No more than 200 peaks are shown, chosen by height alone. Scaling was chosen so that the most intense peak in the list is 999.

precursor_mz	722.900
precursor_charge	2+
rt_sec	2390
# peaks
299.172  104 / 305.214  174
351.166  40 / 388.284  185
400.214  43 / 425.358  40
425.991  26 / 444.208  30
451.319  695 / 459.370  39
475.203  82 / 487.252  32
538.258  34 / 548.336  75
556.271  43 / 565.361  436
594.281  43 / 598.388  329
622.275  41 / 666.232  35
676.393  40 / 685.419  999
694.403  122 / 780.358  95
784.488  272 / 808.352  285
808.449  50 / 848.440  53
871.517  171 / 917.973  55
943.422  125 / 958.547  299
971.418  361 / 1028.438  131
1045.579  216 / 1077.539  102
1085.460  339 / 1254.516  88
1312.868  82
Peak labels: y1 = 451.319, y2 = 598.388, y3 = 685.419, y4 = 784.488, y5 = 871.517, y6 = 958.547, y7 = 1045.579, b3 = 299.172, b4 = 400.214, b5 = 487.252, b6-H2O = 556.271, intact tag = 305.214
Leading candidate: IGQTSSSVSFK[TMTpro]
Estimated confidence: very high
PTMs: a TMTpro tag on K11 | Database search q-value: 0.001 | Protein match: Integrin alpha-2 (ITGA2, P17301) | Location: 1028-1038 | Protein's organism: Homo sapiens | Observed mass: 1443.785 Da

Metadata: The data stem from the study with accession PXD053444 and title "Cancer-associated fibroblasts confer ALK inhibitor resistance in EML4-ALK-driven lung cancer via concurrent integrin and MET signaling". Origin (species): Homo sapiens. Urea lysis, reduction/alkylation, Lys-C digestion, TMTpro 16-plex labelling, pooling, high-pH reversed-phase fractionation into 24 concatenated fractions; nanoLC C18 120-min gradient, Q Exactive HF-X, top-20 DDA. Sample details: run type: fraction series; extract: whole proteome (no phospho-enrichment); tmt channels: vehicle (DMSO) or ALK inhibitor (AL1), monoculture or coculture with fibroblasts, 4 replicates each; fraction: 13.